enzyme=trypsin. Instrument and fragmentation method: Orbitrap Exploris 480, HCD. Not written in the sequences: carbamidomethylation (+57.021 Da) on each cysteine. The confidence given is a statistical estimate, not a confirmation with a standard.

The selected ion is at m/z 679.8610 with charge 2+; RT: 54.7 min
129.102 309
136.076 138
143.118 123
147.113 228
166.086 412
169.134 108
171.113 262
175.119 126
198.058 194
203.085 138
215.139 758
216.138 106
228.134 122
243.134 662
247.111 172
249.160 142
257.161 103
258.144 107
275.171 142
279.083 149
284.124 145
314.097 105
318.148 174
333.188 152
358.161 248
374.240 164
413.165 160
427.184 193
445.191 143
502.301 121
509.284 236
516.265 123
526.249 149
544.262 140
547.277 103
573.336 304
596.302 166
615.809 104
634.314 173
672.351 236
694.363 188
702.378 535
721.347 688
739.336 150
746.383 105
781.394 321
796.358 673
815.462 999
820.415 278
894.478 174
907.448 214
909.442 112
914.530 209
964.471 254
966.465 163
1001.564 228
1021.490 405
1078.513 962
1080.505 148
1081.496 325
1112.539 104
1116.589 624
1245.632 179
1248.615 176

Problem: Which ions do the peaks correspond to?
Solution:
129.102,y1-18
147.113,y1
215.139,a2
243.134,b2
257.161,y2-18
258.144,y2-17
275.171,y2
358.161,b3
374.240,y3
427.184,b4-18
445.191,b4
502.301,y4
516.265,a5
526.249,b5-18
544.262,b5
573.336,y5
702.378,y6
815.462,y7
914.530,y8
1001.564,y9
1116.589,y10
1245.632,y11

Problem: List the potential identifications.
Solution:
* IEDSVIEAQVQK (0.99)
Probable co-eluting peptide: VM[+15.9949]AVEPTDSPVLSGGAPGAHK/3 at m/z 679.34, with b2 247.111, b3 318.148, y5 509.284, y8 694.363, y9 781.394, y10 894.478